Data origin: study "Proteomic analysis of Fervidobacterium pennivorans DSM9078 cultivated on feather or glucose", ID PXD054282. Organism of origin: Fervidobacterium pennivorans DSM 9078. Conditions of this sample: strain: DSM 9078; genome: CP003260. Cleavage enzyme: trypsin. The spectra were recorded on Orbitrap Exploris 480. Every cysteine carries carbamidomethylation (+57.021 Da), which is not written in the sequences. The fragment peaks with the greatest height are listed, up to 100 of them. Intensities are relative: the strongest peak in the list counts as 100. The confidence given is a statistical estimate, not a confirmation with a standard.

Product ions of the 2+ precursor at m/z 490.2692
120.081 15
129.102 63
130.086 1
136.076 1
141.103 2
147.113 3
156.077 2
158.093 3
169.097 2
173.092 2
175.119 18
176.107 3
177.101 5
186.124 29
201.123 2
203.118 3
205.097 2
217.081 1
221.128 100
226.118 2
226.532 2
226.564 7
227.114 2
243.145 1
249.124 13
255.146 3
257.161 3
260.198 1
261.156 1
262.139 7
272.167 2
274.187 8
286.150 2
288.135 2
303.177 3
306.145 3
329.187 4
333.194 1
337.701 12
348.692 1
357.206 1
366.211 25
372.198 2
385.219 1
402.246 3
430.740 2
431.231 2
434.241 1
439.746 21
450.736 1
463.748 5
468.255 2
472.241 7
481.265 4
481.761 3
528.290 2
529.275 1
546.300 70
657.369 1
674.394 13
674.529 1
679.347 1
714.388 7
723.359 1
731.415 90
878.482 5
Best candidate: TFGKGSVQR [99%]
Molecular formula: C42H70N14O13
Calculated mass: 978.5247 Da
Mass error: -0.8 ppm
Share of listed intensity explained: 76%
Bonds covered: 7 of 8
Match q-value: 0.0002
Neutral mass: 978.524 Da
Stretches of unproven order: G5-S6
Fragment ions:
F immonium 120.081
y1-NH3 158.093
y1 175.119
FG-CO internal 177.101
GK internal 186.124
FG internal 205.097
a2 221.128
GKG internal 243.145
b2 249.124
y2-NH3 286.150
b3-H2O 288.135
y2 303.177
b3 306.145
y6-NH3++ 329.187
FGK internal 333.194
y6++ 337.701
y7-H2O++ 357.206
y7++ 366.211
y3-NH3 385.219
y3 402.246
y8-H2O++ 430.740
y8-NH3++ 431.231
b4 434.241
y8++ 439.746
p-H2O++ 481.265
p-NH3++ 481.761
y5-H2O 528.290
y5-NH3 529.275
y5 546.300
y6-NH3 657.369
y6 674.394
y7-NH3 714.388
y7 731.415
y8 878.482